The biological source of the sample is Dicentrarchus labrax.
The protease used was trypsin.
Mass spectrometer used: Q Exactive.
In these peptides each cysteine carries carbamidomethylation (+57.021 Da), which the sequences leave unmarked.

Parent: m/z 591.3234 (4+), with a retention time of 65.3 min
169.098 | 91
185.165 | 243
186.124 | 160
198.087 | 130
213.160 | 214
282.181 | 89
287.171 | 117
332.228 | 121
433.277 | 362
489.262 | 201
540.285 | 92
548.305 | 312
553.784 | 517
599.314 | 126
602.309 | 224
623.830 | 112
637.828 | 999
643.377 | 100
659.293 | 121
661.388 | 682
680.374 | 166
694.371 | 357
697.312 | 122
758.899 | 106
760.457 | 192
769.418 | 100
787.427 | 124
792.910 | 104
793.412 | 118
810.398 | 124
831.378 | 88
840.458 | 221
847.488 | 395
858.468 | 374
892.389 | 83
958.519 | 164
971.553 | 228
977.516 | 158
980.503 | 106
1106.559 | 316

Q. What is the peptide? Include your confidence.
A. RLEAELGAHEPAIQSVLDTGKK
Confidence in the match: high

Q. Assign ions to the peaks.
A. internal-PA = 169.098 | internal-VL-CO = 185.165 | internal-GK = 186.124 | internal-VL = 213.160 | internal-PAI = 282.181 | internal-TGK = 287.171 | y3 = 332.228 | y4 = 433.277 | b9²⁺ = 489.262 | y5 = 548.305 | b10²⁺ = 553.784 | b5 = 599.314 | b11²⁺ = 602.309 | b12²⁺ = 637.828 | y6-H2O = 643.377 | y6 = 661.388 | b13²⁺ = 694.371 | y7 = 760.457 | b7 = 769.418 | b15-H2O²⁺ = 792.910 | b15-H2O²⁺ M+1 = 793.412 | b8 = 840.458 | y8 = 847.488 | y9-NH3 = 958.519 | b9 = 977.516 | b10 = 1106.559

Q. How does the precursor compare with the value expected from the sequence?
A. Calculation gives m/z 591.3236, hence an error of -0.3 ppm.

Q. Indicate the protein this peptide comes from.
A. Spectrin alpha chain, non-erythrocytic 1 (sptan1, A0A8C4ER16), residues 1815 to 1836.